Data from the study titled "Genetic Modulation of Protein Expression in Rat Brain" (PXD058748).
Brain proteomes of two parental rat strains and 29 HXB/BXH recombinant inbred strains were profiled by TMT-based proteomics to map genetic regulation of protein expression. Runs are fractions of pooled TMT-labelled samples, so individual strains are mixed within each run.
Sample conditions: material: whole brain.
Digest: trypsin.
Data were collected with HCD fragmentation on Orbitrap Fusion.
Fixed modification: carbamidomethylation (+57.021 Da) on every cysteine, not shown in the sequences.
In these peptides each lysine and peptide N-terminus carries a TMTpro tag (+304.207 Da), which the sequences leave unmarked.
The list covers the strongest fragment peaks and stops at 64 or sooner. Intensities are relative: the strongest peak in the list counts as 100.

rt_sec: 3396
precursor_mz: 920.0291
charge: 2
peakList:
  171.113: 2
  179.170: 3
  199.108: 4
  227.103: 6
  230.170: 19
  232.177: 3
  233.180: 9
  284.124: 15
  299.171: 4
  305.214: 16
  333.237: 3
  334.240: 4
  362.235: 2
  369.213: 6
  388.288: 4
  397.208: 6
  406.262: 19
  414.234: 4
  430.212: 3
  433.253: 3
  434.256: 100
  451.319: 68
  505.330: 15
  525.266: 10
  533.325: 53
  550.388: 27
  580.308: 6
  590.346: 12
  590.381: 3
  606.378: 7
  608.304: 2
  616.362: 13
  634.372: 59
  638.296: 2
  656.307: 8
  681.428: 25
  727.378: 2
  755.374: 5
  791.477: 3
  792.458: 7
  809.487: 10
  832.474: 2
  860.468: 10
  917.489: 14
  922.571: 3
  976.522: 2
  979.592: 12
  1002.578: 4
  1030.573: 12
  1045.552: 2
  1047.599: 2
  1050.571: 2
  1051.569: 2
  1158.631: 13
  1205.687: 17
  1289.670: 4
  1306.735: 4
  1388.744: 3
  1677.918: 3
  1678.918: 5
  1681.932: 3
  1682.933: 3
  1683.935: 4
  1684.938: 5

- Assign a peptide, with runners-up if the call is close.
    EVTPEGLQMVK, probability 99%

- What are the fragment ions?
  451.319  y1
550.388  y2
681.428  y3
809.487  y4
922.571  y5
979.592  y6
1205.687  y8
1306.735  y9
434.256  b1
533.325  b2
634.372  b3
860.468  b5
917.489  b6
1030.573  b7
1158.631  b8
1289.670  b9
1388.744  b10
791.477  y4-H2O
792.458  y4-NH3
616.362  b3-H2O
406.262  a1
505.330  a2
606.378  a3
832.474  a5
1002.578  a7
171.113  int GL
199.108  int TP
227.103  int PE
284.124  int PEG
299.171  int GLQ
397.208  int PEGL
430.212  int GLQM
525.266  int PEGLQ
656.307  int PEGLQM
305.214  tag ion

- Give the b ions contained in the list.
  b1, b2, b3, b5, b6, b7, b8, b9 and b10.

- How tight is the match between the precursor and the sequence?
  Theoretical m/z = 920.0307, thus error = -1.7 ppm.